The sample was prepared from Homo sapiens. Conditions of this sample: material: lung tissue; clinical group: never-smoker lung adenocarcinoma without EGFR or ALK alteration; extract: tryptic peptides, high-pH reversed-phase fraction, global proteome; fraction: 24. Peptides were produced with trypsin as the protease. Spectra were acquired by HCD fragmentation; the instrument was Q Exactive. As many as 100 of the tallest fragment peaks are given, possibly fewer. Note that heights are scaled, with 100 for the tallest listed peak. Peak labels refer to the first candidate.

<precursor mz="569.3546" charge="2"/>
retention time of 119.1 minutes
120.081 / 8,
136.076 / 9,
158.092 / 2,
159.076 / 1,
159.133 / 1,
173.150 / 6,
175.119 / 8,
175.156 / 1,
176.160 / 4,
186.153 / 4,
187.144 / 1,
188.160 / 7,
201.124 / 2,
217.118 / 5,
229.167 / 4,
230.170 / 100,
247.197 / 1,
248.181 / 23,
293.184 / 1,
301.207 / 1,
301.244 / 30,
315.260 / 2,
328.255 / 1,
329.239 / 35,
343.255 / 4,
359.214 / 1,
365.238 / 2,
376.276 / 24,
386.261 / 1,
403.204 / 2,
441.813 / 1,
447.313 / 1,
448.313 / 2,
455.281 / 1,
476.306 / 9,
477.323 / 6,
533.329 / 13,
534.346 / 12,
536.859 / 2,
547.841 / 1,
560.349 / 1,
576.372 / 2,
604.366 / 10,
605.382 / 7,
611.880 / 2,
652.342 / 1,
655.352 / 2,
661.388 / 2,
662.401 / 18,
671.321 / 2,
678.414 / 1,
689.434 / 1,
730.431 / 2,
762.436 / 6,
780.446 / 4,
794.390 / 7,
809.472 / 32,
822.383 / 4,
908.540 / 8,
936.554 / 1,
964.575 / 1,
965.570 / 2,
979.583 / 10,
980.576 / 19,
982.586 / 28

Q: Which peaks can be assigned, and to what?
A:
* 376.276 = y1+ +K[+229.1629]
* 447.313 = y2+ +A
* 534.346 = y3+ +S
* 605.382 = y4+ +A
* 662.401 = y5+ +G
* 809.472 = y6+ +F
* 329.239 = b1+ +[+229.1629]-V
* 476.306 = b2+ +F
* 533.329 = b3+ +G
* 604.366 = b4+ +A
* 762.436 = b6+ +SA
* 301.244 = a1+
* 448.313 = a2+
* 576.372 = a4+
* 560.349 = parent-H2O++
* 159.076 = int. AS
* 120.081 = imm(F)
* 230.170 = intact tag

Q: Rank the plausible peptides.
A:
#1 [+229.1629]-VFGASAK[+229.1629] (99%)

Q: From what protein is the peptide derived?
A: Glycogenin-1 (GYG1, P46976), residues 203 to 209.

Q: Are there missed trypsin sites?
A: No missed cleavages.